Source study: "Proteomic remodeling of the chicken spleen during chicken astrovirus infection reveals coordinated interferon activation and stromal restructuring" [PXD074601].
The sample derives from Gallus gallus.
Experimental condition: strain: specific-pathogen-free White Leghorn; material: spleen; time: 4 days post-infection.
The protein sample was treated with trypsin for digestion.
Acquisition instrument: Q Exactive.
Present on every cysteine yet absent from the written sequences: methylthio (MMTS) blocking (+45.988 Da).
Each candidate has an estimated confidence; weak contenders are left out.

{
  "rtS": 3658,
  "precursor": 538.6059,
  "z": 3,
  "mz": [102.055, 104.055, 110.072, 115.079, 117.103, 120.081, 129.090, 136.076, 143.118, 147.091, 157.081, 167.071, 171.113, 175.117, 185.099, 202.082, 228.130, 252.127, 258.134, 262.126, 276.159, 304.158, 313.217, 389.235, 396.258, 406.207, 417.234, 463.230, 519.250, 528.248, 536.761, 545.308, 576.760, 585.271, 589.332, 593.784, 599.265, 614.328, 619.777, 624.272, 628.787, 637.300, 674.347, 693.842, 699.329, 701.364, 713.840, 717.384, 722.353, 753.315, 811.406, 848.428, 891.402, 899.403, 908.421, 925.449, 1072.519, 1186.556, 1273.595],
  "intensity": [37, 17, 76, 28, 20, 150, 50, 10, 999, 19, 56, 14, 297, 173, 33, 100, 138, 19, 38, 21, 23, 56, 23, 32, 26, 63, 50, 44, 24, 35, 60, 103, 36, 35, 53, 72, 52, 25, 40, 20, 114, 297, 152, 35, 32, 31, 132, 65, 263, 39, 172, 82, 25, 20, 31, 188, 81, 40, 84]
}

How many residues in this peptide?
Residue count: 14.

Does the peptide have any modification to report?
The answer is no.

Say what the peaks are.
- 143.12: a2
- 637.30: y10^2
- 171.11: b2
- 722.35: y12^2
- 925.45: y7
- 175.12: y1
- 811.41: y6
- 674.35: y5
- 120.08: immonium F
- 713.84: y12-NH3^2
- 628.79: y10-NH3^2
- 545.31: y4
- 202.08: SN internal
- 1273.60: y10
- 1072.52: y8
- 110.07: immonium H
- 593.78: y9^2
- 406.21: y6^2
- 536.76: y8^2
- 304.16: y2
- 463.23: y7^2
- 1186.56: y9
- 102.06: immonium E
- 528.25: y8-NH3^2
- 693.84: y11^2
- 585.27: y9-NH3^2
- 908.42: y7-NH3

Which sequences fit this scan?
1. AVGISNFNHEQIER (99%)
Likely co-fragmented peptide: AASHQEEFGAEALTR/3 at m/z 539.59, with y5 589.33, b6 624.27, y7 717.38, b7 753.32